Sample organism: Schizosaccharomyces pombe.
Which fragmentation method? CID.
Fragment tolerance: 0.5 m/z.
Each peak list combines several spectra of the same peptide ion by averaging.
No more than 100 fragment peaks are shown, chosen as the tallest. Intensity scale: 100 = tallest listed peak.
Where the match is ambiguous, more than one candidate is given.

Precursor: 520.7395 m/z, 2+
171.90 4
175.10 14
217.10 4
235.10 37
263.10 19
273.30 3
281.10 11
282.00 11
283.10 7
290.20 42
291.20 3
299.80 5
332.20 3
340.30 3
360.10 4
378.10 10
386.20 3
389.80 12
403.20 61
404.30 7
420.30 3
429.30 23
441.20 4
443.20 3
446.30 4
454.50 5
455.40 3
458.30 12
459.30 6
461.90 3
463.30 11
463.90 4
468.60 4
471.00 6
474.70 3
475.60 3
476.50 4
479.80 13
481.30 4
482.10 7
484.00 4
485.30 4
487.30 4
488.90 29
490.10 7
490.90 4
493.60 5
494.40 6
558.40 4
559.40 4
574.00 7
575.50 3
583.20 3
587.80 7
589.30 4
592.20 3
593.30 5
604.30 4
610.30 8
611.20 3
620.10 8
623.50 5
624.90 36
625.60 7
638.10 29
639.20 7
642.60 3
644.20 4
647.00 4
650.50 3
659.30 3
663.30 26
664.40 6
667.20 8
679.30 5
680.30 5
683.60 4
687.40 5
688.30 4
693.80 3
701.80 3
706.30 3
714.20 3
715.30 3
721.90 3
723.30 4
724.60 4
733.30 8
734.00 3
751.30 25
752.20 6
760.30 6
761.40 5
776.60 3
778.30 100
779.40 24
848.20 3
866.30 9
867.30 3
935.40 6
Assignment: DFDM(+15.99)ILDR
Certainty: 99%
Calculated monoisotopic mass: 1039.4644 Da
Matched intensity: 52%
Source protein: Tryptophan--tRNA ligase, cytoplasmic (wrs1, Q09692)
Location: 69-76
Assigned peaks: y6 (778.30) | y3 (403.20) | y2 (290.20) | a2 (235.10) | b5 (638.10) | y5 (663.30) | b6 (751.30) | y6 M+1 (779.40) | b2 (263.10) | y1 (175.10) | y6²⁺ (389.80) | y7²⁺ (463.30) | b3 (378.10) | b7 (866.30) | b6-H2O (733.30) | b5 M+1 (639.20) | y3 M+1 (404.30) | b6 M+1 (752.20) | y5 M+1 (664.40) | y6-H2O (760.30) | b3-H2O (360.10) | y3-NH3 (386.20) | b7 M+1 (867.30)